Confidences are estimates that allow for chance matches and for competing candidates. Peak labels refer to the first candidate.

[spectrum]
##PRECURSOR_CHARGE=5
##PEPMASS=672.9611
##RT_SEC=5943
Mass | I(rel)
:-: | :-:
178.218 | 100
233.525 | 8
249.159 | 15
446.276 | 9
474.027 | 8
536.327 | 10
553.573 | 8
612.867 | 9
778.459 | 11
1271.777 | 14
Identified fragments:
y4+	536.33
y5+ +K(gg)	778.46
y6++ +L	446.28
y10+	1271.78
a2+	249.16
Leading candidate: LYNQGKPVNFDDYGDIHIPAVILK(gg)TFLR
How sure: 60%
Neutral mass: 3359.769 Da

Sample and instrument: The sample was obtained from Homo sapiens. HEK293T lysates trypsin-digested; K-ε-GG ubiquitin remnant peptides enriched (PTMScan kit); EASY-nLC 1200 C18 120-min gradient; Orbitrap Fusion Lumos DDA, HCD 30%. Conditions of this sample: strain: HEK293T; material: cells; genotype: mysterin wild type overexpression; extract: K-ε-GG ubiquitin remnant peptide enrichment. Proteolysis: trypsin. Setup: Orbitrap Fusion Lumos, HCD.